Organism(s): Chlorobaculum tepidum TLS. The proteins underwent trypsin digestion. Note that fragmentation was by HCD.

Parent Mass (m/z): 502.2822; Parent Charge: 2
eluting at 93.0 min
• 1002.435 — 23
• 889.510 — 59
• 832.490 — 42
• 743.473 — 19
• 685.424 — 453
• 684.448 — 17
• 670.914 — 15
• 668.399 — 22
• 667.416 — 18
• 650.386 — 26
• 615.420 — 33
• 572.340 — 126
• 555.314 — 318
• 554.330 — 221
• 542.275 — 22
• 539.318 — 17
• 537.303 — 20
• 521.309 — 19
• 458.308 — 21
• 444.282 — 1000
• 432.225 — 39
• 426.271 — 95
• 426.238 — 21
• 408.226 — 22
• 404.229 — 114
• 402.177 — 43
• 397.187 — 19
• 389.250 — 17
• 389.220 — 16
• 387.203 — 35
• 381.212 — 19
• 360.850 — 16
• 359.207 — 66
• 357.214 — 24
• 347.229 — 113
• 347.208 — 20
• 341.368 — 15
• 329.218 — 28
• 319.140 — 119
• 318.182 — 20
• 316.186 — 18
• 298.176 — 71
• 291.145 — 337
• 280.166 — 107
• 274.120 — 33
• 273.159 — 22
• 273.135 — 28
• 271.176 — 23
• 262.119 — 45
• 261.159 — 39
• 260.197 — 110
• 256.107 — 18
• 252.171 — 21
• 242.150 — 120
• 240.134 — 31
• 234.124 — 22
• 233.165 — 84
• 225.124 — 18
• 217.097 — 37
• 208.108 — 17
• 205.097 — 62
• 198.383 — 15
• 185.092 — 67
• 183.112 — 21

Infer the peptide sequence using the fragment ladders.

The 2+ precursor at m/z 502.2822 corresponds to a neutral mass of 1002.550 Da.

y series, C-terminal end first, starting from the mass of water plus a proton (19.018):
y2 260.197: +241.179 = a gap that may be K + L/I (this step gives no order)
y3 347.229: +87.032 = S
y4 444.282: +97.053 = P
y5 572.340: +128.058 = Q
y6 685.424: +113.084 = L/I
y7 832.490: +147.066 = F
y8 889.510: +57.020 = G
Intact peptide (MH+) less the final y ion: 114.05 = maybe N, or G + G

b-ion ladder, read starting at the N-terminus, from a single proton (1.007):
b ion 319.140: +318.133 = residues left unassigned
b ion 432.225: +113.085 = L/I

What the steps support is [114.05]GFLQPS[241.179]; they leave the rest open. I and L are not distinguished.

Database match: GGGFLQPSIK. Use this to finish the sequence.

GG accounts for the 114.05 gap (calc. 114.043).
IK accounts for the 241.179 gap (calc. 241.179).
Total: 1002.550 Da calculated, 1002.550 Da from the precursor.

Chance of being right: 99%
Matched peaks: int(PS) = 185.09 | int(GF) = 205.10 | int(FL-CO) = 233.17 | int(LQ) = 242.15 | y2 = 260.20 | int(FL) = 261.16 | int(GGF) = 262.12 | int(PSI-H2O) = 280.17 | a4 = 291.15 | int(PSI) = 298.18 | int(GFL) = 318.18 | b4 = 319.14 | y3-H2O = 329.22 | y3 = 347.23 | int(FLQ) = 389.22 | a5 = 404.23 | int(LQPS) = 426.24 | y4-H2O = 426.27 | b5 = 432.23 | y4 = 444.28 | b6-H2O = 542.28 | y5-H2O = 554.33 | y5-NH3 = 555.31 | y5 = 572.34 | y6-H2O = 667.42 | y6-NH3 = 668.40 | y6 = 685.42 | y7 = 832.49 | y8 = 889.51